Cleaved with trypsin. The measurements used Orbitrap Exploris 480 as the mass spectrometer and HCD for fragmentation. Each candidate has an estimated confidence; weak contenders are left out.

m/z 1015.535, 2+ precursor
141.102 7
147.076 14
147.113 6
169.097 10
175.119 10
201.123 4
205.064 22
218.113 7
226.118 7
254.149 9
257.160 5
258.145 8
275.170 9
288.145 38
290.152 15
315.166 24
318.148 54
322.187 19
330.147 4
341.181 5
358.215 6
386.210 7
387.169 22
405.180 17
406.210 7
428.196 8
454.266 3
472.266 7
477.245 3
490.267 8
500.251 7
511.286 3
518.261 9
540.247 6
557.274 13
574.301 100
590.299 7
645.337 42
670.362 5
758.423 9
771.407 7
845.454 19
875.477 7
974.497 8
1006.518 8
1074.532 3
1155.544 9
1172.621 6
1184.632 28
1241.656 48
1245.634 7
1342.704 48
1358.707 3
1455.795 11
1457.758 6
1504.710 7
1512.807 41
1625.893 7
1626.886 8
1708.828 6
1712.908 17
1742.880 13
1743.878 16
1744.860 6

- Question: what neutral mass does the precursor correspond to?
  The calculation (m/z − 1.00728) × 2 returns 2029.055 Da.

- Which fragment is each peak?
  147.11 y1, 275.17 y2, 406.21 y3, 477.25 y4, 574.30 y5, 645.34 y6, 758.42 y7, 845.45 y8, 974.50 y9, 1184.63 y11, 1241.66 y12, 1342.70 y13, 1455.80 y14, 1512.81 y15, 1625.89 y16, 205.06 b2, 318.15 b3, 405.18 b4, 518.26 b5, 257.16 y2-H2O, 258.15 y2-NH3, 254.15 b3-CH4SO, 341.18 b4-CH4SO, 387.17 b4-H2O, 454.27 b5-CH4SO, 500.25 b5-H2O, 511.29 b6-CH4SO, 557.27 b6-H2O, 670.36 b7-H2O, 771.41 b8-H2O, 290.15 a3, 490.27 a5, 141.10 internal AP-CO, 169.10 internal AP, 201.12 internal IS, 428.20 internal PAMQ, 1626.89 y16 iso1

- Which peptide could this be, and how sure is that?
  1) M[Oxidation]GISLGLTGPLESIAPAMQK | confident